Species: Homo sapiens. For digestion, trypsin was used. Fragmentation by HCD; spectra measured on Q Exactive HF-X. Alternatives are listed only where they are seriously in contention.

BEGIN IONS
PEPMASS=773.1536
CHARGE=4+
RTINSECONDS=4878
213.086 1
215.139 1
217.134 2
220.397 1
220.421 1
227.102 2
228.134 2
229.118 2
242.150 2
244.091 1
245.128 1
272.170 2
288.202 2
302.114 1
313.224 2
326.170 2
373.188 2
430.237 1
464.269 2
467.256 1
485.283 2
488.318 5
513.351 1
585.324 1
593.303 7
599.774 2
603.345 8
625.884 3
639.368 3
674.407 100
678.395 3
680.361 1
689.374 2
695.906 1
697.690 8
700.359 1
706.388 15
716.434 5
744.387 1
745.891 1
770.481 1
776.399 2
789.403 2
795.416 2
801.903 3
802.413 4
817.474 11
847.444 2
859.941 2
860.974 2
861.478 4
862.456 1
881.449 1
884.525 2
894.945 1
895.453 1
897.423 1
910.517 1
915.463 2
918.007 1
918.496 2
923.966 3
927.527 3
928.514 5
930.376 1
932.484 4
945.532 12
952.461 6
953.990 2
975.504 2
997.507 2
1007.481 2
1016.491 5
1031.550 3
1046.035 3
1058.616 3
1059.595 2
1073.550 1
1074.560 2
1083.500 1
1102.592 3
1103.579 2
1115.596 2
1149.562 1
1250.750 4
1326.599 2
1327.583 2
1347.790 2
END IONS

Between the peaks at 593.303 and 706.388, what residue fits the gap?
The spacing of 113.085 matches leucine or isoleucine (L/I), whose residue mass is 113.084.

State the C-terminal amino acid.
R (arginine).

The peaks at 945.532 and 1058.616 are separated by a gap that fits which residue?
The step is 113.084; leucine or isoleucine (L/I) has residue mass 113.084 and matches it.

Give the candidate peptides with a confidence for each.
#1 RTATYLPEVAKEQDWDQIQTIDSLLR [confident, 99%]

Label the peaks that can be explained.
288.202,y2
326.170,internal PEV
430.237,b4
464.269,y8-H2O^2
488.318,y4
593.303,b5
603.345,y5
678.395,a6
680.361,b12^2
706.388,b6
716.434,y6
744.387,b13^2
795.416,y20^3
801.903,b14^2
817.474,y7
894.945,b15^2
895.453,b15^2 13C
915.463,b8-NH3
927.527,y8-H2O
928.514,y8-NH3
932.484,b8
945.532,y8
952.461,b16^2
1007.481,b17-H2O^2
1016.491,b17^2
1031.550,b9
1058.616,y9
1102.592,b10

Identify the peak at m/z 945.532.
For m/z 945.532, the assignment is y8: the last 8 residues (QTIDSLLR), charge 1+.